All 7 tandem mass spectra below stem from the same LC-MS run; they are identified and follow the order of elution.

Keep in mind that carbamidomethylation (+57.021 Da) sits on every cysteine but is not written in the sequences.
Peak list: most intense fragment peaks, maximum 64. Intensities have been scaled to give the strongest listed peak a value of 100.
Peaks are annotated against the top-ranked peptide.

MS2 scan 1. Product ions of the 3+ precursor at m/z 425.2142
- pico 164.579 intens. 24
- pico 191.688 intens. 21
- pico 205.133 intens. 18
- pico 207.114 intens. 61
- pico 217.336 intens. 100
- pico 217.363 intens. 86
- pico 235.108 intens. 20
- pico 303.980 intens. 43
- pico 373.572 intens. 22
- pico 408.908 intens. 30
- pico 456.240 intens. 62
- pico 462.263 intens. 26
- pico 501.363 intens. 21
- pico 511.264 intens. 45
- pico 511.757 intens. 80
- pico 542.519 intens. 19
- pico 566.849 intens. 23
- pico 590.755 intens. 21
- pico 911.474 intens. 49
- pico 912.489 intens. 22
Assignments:
m/z 462.26: y4+
m/z 911.47: y8+
m/z 456.24: y8++
m/z 235.11: b2+ +YA
m/z 511.26: y9-H2O++
m/z 511.76: y9-NH3++
m/z 207.11: a2+
Top hit: YAQPNTHSSIR (0.90)
Modified residues: none
Precursor error: -0.3 ppm
Bond coverage: 3 of 10

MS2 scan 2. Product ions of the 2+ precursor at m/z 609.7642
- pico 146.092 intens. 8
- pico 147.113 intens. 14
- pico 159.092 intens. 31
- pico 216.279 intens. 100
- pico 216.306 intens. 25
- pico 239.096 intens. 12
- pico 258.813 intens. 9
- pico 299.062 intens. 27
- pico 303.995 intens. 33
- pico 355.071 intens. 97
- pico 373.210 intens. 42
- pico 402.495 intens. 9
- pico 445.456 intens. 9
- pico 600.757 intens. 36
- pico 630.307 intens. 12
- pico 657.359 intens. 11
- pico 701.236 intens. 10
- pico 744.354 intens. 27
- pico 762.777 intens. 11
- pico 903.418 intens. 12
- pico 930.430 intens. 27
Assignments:
m/z 147.11: y1+ +K
m/z 373.21: y3+ +PE
m/z 630.31: y5+ +EQ
m/z 744.35: y6+ +N
m/z 930.43: y7+ +W
m/z 701.24: b5-NH3+
m/z 600.76: precursor-H2O++
m/z 159.09: Imm-W
Top hit: QCWNEQPEK (0.99)
Modified residues: only the fixed ones
Precursor error: +0.3 ppm
Bond coverage: 5 of 8

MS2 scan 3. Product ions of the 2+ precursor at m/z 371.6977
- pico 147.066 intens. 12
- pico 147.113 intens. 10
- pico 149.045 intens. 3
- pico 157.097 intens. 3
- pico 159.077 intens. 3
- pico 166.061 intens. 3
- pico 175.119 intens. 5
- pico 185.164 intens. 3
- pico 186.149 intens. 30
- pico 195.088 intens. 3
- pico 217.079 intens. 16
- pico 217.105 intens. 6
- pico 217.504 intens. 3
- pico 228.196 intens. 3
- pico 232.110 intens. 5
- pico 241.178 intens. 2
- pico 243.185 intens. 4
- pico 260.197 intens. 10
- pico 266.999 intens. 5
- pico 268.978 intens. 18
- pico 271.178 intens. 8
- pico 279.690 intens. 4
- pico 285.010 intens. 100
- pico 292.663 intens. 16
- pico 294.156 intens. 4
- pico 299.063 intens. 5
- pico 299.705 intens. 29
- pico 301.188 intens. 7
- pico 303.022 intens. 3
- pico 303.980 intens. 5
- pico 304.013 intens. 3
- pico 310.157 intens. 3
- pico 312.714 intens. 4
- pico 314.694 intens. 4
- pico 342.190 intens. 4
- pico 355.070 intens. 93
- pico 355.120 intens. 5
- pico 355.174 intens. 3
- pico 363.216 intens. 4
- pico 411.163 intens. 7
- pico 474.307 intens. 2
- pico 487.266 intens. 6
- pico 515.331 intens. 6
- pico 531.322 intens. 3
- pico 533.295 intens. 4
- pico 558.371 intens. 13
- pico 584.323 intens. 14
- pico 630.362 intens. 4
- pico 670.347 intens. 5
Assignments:
m/z 147.11: y1+ +K
m/z 301.19: y3+ +GP
m/z 487.27: y4+ +W
m/z 584.32: y5+ +P
m/z 292.66: y5++
m/z 159.08: b2+ +AS
Top hit: ASPWGPK (0.90)
Modified residues: none
Precursor error: -0.2 ppm
Bond coverage: 4 of 6

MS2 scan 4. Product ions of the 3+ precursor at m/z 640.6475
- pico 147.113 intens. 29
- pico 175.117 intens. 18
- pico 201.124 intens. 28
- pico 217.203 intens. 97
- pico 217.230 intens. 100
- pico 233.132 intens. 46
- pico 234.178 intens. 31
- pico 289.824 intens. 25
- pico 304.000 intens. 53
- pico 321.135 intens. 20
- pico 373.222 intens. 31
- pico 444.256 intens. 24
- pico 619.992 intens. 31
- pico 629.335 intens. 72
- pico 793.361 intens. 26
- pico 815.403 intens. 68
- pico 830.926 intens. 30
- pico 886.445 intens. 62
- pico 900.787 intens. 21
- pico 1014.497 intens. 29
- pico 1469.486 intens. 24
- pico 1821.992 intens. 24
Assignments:
m/z 175.12: y1+ +R
m/z 373.22: y3+ +PT
m/z 444.26: y4+ +A
m/z 629.34: y6+ +GQ
m/z 815.40: y8+ +GE
m/z 886.45: y9+ +A
m/z 1014.50: y10+ +Q
m/z 793.36: b7+
m/z 201.12: a2+
Top hit: EVYMGNVLQAGEGQAPTR (0.90)
Modified residues: none
Precursor error: -0.0 ppm
Bond coverage: 8 of 17

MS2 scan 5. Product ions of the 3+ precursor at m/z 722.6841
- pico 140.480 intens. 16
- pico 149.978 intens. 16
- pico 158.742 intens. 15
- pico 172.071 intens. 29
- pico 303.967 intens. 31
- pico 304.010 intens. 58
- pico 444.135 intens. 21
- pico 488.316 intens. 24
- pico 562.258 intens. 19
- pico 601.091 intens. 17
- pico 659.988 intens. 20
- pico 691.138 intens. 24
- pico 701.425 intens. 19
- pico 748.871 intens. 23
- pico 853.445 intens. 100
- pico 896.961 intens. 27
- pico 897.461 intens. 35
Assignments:
m/z 488.32: y4+
m/z 701.43: y6+ +NV
m/z 853.45: y14++
m/z 896.96: y15++ +S
m/z 172.07: b2+ +GN
m/z 444.14: b5-NH3+
m/z 897.46: y15++ isotope
Top hit: GNSDSPLNDNQWHNVVITR (0.90)
Modified residues: none
Precursor error: +2.5 ppm
Bond coverage: 5 of 18

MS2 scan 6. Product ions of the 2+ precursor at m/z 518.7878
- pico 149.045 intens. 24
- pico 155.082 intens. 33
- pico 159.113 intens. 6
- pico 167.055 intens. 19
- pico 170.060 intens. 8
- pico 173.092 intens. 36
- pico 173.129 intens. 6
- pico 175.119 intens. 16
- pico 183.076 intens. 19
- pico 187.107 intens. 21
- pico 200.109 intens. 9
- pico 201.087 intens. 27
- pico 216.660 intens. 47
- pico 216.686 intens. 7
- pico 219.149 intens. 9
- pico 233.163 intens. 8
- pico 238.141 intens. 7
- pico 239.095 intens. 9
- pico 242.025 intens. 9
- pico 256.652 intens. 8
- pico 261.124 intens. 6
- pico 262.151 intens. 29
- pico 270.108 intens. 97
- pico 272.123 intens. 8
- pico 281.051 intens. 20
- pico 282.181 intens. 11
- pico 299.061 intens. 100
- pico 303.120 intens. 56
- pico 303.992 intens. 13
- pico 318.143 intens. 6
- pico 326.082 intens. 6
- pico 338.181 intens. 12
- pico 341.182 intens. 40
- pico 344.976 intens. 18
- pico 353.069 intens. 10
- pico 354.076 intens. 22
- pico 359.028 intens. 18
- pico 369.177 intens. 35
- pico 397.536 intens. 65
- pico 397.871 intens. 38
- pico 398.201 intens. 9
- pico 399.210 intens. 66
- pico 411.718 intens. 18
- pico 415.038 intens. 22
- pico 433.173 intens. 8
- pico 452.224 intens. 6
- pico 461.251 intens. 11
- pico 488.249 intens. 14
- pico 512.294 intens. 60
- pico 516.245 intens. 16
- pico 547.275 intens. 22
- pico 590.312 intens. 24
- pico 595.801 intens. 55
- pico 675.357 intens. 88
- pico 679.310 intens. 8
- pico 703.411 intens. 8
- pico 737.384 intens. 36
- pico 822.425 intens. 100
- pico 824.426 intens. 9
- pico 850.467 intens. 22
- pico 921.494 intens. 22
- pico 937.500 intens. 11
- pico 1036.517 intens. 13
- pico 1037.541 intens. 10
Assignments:
m/z 590.31: y6+
m/z 737.38: y7+ +F
m/z 850.47: y8+ +L
m/z 937.50: y9+ +S
m/z 187.11: b2+ +VS
m/z 282.18: b3-H2O+
m/z 159.11: a2+
Top hit: VSLFGGDITK (0.90)
Modified residues: none
Precursor error: +1.0 ppm
Bond coverage: 4 of 9

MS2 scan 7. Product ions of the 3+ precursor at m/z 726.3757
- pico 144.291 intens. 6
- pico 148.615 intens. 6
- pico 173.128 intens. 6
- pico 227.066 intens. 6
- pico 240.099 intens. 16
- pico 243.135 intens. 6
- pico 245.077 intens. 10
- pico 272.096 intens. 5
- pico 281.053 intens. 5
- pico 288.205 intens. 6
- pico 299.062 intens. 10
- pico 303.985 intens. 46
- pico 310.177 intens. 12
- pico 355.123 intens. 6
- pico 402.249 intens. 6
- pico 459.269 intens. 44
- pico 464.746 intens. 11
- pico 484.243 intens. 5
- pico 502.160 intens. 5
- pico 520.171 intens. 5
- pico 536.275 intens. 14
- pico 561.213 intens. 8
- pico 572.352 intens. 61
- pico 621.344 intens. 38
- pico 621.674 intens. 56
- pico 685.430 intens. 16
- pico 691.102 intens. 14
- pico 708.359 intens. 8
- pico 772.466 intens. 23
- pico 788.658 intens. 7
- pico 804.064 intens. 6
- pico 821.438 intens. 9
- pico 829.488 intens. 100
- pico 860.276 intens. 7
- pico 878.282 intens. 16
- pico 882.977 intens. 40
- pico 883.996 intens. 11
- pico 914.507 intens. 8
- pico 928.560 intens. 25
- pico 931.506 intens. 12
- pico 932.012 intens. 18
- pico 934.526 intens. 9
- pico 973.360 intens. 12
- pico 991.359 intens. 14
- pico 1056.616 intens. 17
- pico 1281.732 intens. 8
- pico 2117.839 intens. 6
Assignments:
m/z 310.18: y2+ +YK
m/z 536.28: y4+ +PE
m/z 708.36: y6+ +TA
m/z 821.44: y7+ +L
m/z 934.53: y8+ +L
m/z 1281.73: y11+ +PIH
m/z 882.98: y16++
m/z 931.51: y17++ +P
m/z 621.34: y17+++
m/z 245.08: b2+ +ED
m/z 227.07: b2-H2O+
m/z 621.67: y17+++ isotope
m/z 932.01: y17++ isotope
Top hit: EDAPPADLSPIHLLTAPEYK (0.90)
Modified residues: none
Precursor error: +0.0 ppm
Bond coverage: 9 of 19

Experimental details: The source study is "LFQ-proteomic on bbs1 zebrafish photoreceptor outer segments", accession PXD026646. The sample was sourced from Danio rerio. The peptides come from proteins digested with trypsin. Instrument: Q Exactive HF; fragmentation: HCD.